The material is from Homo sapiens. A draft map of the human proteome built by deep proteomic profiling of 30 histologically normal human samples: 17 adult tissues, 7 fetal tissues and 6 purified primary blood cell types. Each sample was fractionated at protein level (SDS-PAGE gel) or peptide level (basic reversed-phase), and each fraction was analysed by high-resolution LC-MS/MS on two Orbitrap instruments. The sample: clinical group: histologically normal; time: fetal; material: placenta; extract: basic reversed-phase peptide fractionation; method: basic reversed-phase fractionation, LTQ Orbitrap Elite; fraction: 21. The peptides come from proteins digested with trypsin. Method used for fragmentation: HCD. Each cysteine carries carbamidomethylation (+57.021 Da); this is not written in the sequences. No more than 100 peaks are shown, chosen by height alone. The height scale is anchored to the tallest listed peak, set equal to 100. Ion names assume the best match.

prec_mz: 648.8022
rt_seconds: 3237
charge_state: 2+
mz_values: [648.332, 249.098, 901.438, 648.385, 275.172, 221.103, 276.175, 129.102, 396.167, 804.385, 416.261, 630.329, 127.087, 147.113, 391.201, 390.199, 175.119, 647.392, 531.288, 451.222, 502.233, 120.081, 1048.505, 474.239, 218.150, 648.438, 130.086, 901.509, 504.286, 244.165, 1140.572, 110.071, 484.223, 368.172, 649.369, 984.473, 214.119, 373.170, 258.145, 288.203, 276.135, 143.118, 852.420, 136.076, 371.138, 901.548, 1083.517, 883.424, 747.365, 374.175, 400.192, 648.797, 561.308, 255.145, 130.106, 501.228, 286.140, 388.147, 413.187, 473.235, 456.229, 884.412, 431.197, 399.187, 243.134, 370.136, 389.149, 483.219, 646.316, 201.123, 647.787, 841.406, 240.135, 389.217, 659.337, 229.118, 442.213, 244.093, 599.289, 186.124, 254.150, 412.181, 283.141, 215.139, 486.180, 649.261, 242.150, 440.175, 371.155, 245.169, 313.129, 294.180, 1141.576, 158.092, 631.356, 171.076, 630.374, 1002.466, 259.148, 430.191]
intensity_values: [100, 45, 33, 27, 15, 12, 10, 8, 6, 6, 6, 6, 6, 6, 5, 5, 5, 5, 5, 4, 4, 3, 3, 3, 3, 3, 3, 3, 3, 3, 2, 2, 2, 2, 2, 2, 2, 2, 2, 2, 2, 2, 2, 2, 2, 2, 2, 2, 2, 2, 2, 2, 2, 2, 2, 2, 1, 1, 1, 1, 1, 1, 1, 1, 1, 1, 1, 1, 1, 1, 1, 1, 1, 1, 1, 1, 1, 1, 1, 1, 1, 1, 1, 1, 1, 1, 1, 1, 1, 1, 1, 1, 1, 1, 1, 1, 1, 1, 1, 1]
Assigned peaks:
mz,ion
175.119,y1
288.203,y2
416.261,y3
531.288,y4
646.316,y5
747.365,y6
804.385,y7
901.438,y8
451.222,y8 2+
1048.505,y9
249.098,b2
396.167,b3
158.092,y1-NH3
883.424,y8-H2O
884.412,y8-NH3
442.213,y8-H2O 2+
221.103,a2
368.172,a3
242.150,int QL
244.093,int DQ
371.155,int PGTD
486.180,int PGTDD
110.071,immonium H
120.081,immonium F
Best hit: [Gln->pyro-Glu]-QHFPGTDDQLR 99%
PTMs: cyclisation to pyroglutamate on the N-terminus | Elemental formula: C56H81N17O19 | Calculated monoisotopic mass: 1295.5895 Da | Share of listed intensity explained: 33% | Bonds covered: 9 of 10 | Order not shown by the fragments: Q1-H2